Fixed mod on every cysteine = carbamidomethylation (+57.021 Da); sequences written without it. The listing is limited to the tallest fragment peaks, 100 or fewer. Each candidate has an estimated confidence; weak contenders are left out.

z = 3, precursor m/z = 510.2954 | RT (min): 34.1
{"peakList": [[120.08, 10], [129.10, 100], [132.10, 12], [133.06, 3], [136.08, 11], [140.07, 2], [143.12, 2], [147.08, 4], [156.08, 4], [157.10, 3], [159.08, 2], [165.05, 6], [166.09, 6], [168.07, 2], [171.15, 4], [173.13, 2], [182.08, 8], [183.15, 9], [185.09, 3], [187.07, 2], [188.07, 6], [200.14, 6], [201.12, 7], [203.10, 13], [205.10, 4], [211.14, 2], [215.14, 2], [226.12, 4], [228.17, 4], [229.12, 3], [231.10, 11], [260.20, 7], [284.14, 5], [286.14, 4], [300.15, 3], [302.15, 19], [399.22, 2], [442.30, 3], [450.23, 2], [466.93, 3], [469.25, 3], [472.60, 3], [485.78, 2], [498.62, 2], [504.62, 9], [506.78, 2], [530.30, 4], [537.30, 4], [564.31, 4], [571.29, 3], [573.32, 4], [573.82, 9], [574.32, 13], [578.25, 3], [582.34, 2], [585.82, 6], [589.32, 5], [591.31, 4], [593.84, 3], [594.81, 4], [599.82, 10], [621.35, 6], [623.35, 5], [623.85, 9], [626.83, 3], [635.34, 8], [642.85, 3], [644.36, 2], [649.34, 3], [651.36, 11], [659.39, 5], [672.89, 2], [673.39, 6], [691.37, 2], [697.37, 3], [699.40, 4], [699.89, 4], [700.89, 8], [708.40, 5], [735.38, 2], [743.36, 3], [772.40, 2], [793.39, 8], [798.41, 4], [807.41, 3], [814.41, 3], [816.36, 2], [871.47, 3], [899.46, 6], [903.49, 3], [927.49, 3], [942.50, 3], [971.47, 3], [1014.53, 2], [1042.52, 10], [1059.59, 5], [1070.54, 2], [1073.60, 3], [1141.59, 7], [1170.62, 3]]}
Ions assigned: 132.10 = y1; 211.14 = b2-NH3; 228.17 = b2; 260.20 = y2; 504.62 = p-NH3+++; 537.30 = y10++; 564.31 = b10++; 591.31 = b11-NH3++; 593.84 = y11++; 599.82 = b11++; 626.83 = b12-NH3++; 635.34 = b12++; 642.85 = y12-NH3++; 651.36 = y12++; 699.40 = b13++; 700.89 = y13++; 903.49 = y8; 1073.60 = y10
Best match: KVDLAVTRDEAAKL
Probability correct: 99%
Lower-ranked matches: -
PTMs: none | Theoretical neutral mass: 1527.8621 Da | Source protein: RNA-binding protein 28 (RBM28, Q9NW13) | Taxon: Homo sapiens | Precursor neutral mass: 1527.864 Da

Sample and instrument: Sample: Homo sapiens. The sample: strain: HEK 293T; extract: chymotrypsin digest. Proteins were digested with chymotrypsin. Fragment spectra were generated by HCD and measured on Q Exactive.